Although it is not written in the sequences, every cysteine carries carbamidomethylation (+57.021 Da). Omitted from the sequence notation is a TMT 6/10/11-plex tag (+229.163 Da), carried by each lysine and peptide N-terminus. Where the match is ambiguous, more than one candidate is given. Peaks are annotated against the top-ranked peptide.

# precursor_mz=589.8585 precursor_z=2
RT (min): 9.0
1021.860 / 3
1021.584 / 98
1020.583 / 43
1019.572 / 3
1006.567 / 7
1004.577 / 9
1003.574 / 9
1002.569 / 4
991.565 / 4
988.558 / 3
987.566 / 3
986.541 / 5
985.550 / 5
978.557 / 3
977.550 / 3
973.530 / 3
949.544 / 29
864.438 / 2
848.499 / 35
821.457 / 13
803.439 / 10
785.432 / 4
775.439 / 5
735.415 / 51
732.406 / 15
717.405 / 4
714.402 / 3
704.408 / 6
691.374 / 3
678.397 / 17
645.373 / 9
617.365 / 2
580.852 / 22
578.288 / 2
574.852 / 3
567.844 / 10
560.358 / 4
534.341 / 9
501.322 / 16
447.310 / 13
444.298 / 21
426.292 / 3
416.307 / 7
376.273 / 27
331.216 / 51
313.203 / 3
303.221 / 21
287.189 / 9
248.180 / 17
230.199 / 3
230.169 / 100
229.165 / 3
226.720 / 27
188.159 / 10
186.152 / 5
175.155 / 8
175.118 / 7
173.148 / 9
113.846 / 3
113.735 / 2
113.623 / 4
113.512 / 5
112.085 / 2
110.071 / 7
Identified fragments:
376.273  y1
447.310  y2
534.341  y3
678.397  y5
735.415  y6
848.499  y7
331.216  b1
444.298  b2
501.322  b3
645.373  b5
732.406  b6
803.439  b7
717.405  y6-H2O
426.292  b2-H2O
785.432  b7-H2O
303.221  a1
416.307  a2
704.408  a6
775.439  a7
580.852  precursor-H2O^2
230.169  whole tag
Top hit: TLGSGSAK (prob. 0.99)
Calculated monoisotopic mass: 1177.7072 Da; Precursor mass error: -4.1 ppm; Matched intensity: 53%; Bonds covered: 6 of 7; From protein: Probable histone H2A.1 (At1g51060, Q9C681); Species: Arabidopsis thaliana; Measured neutral mass: 1177.702 Da

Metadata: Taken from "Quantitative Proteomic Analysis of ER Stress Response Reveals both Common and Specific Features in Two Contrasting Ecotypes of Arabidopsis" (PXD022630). Sample species: Arabidopsis thaliana. Peptides were produced with trypsin as the protease. Tandem mass spectra were obtained on Q Exactive by means of HCD fragmentation.